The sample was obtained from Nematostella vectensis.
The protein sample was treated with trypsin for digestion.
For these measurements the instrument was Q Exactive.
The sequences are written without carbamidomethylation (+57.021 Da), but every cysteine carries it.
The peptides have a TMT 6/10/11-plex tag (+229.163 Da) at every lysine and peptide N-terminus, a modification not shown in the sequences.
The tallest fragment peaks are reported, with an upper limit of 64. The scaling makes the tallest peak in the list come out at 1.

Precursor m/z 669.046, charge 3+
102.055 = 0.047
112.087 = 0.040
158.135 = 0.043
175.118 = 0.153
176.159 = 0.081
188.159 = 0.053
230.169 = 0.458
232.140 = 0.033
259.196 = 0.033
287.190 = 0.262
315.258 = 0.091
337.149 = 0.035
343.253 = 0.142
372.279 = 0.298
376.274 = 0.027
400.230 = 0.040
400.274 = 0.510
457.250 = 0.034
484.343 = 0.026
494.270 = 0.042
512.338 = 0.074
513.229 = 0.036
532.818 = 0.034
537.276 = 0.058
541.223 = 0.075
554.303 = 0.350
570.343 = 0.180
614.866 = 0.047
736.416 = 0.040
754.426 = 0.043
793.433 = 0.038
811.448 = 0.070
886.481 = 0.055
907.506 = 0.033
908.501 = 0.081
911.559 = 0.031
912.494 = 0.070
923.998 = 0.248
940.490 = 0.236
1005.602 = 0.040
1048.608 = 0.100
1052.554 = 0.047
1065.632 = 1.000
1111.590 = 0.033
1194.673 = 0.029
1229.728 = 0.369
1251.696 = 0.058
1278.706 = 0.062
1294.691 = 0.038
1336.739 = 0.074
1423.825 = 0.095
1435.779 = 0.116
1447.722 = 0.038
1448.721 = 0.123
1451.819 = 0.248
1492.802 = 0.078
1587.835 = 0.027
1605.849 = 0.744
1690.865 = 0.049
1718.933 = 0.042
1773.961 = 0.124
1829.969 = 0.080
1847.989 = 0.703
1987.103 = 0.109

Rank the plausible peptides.
  GLP[Oxidation]GPSGEPGKPGPAGR [0.90]

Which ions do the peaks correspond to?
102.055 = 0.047 [immonium E]
112.087 = 0.040 [immonium R-17]
158.135 = 0.043 [?]
175.118 = 0.153 [y1]
176.159 = 0.081 [?]
188.159 = 0.053 [?]
230.169 = 0.458 [intact tag]
232.140 = 0.033 [y2]
259.196 = 0.033 [a1]
287.190 = 0.262 [b1]
315.258 = 0.091 [?]
337.149 = 0.035 [?]
343.253 = 0.142 [?]
372.279 = 0.298 [a2]
376.274 = 0.027 [?]
400.230 = 0.040 [y4]
400.274 = 0.510 [b2]
457.250 = 0.034 [y5]
484.343 = 0.026 [?]
494.270 = 0.042 [?]
512.338 = 0.074 [PGK internal]
513.229 = 0.036 [?]
532.818 = 0.034 [?]
537.276 = 0.058 [y6-17]
541.223 = 0.075 [P[Oxidation]GPSGE internal]
554.303 = 0.350 [y6]
570.343 = 0.180 [b4]
614.866 = 0.047 [?]
736.416 = 0.040 [b6-18]
754.426 = 0.043 [b6]
793.433 = 0.038 [b7-18]
811.448 = 0.070 [b7]
886.481 = 0.055 [?]
907.506 = 0.033 [?]
908.501 = 0.081 [?]
911.559 = 0.031 [y7]
912.494 = 0.070 [a8]
923.998 = 0.248 [?]
940.490 = 0.236 [b8]
1005.602 = 0.040 [?]
1048.608 = 0.100 [y9-17]
1052.554 = 0.047 [?]
1065.632 = 1.000 [y9]
1111.590 = 0.033 [?]
1194.673 = 0.029 [y10]
1229.728 = 0.369 [?]
1251.696 = 0.058 [y11]
1278.706 = 0.062 [?]
1294.691 = 0.038 [?]
1336.739 = 0.074 [?]
1423.825 = 0.095 [a11]
1435.779 = 0.116 [y13]
1447.722 = 0.038 [?]
1448.721 = 0.123 [?]
1451.819 = 0.248 [b11]
1492.802 = 0.078 [y14]
1587.835 = 0.027 [y15-18]
1605.849 = 0.744 [y15]
1690.865 = 0.049 [?]
1718.933 = 0.042 [y16]
1773.961 = 0.124 [?]
1829.969 = 0.080 [?]
1847.989 = 0.703 [?]
1987.103 = 0.109 [?]